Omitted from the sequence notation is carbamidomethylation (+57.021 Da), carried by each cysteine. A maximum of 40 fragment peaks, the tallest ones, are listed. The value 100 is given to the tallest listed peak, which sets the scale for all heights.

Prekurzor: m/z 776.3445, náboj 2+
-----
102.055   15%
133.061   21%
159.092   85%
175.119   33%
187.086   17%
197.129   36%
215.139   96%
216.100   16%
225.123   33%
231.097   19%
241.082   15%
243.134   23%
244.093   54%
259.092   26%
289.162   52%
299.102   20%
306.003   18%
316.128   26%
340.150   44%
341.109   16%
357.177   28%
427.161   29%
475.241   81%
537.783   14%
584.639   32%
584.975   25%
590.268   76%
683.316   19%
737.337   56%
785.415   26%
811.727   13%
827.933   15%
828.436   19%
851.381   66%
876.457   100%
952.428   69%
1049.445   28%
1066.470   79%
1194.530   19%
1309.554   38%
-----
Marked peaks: 175.119: y_1 | 289.162: y_2 | 475.241: y_3 | 590.268: y_4 | 737.337: y_5 | 851.381: y_6 | 952.428: y_7 | 1066.470: y_8 | 1194.530: y_9 | 1309.554: y_10 | 243.134: b_2 | 1049.445: y_8-NH3 | 225.123: b_2-H2O | 340.150: b_3-H2O | 102.055: a_1 | 215.139: a_2 | 216.100: int(NT) | 244.093: int(DQ) | 357.177: int(LDQ) | 159.092: W immonium
Proposed peptides:
* ELDQNTNFDWNR - very strong
Elemental formula: C66H94N20O24; Monoisotopic mass: 1550.6750 Da; Precursor mass error: -0.3 ppm; Cleavages seen: 10 of 11; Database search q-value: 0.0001; Precursor neutral mass: 1550.674 Da; Residues the ladder does not order: E1-L2

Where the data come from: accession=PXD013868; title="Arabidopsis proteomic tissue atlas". The origin of the sample is Arabidopsis thaliana. Sample conditions: strain: Columbia-0; genotype: wild type. Proteins were proteolysed with trypsin. Precursors were fragmented using HCD; instrument: Q Exactive HF.